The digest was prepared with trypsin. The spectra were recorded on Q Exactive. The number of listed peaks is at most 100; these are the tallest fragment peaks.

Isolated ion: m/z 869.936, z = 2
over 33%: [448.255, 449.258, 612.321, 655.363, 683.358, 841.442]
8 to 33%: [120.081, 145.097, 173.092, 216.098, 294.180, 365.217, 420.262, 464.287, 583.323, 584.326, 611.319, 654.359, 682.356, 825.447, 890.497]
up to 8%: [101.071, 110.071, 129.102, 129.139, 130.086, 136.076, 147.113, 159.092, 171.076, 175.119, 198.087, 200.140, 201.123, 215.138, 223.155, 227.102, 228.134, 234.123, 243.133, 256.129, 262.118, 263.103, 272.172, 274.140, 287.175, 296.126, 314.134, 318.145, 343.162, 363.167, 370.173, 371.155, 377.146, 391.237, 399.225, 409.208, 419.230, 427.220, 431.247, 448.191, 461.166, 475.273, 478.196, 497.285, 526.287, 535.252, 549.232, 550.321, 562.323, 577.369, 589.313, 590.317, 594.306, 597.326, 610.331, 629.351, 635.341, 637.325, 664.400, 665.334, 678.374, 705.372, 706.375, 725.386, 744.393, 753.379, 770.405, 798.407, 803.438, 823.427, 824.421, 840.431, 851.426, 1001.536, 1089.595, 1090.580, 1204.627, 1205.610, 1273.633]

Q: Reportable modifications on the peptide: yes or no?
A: Negative.

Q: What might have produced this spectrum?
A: TATNFDAQPESIVAFK [0.99]

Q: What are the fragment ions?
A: {"immonium Q": 101.071, "immonium F": 120.081, "y1-H2O": 129.102, "y1-NH3": 130.086, "a2": 145.097, "y1": 147.113, "b2": 173.092, "b3-H2O": 256.129, "b3": 274.140, "y2": 294.180, "y3": 365.217, "b4-H2O": 370.173, "b4-NH3": 371.155, "y4": 464.287, "b5": 535.252, "y5": 577.369, "y11-NH3²⁺": 594.306, "y6": 664.400, "y8": 890.497, "y9-NH3": 1001.536, "y10": 1089.595, "y11": 1204.627}

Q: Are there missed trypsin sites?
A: No site was missed.

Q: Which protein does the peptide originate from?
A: Replication protein A subunit (rpa-1, Q1K7R9), residues 355 to 370.

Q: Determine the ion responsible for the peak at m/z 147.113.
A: The ion y1 accounts for m/z 147.113: the last residue (K), charge 1+.

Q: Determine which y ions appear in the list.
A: y1, y2, y3, y4, y5, y6, y8, y10 and y11.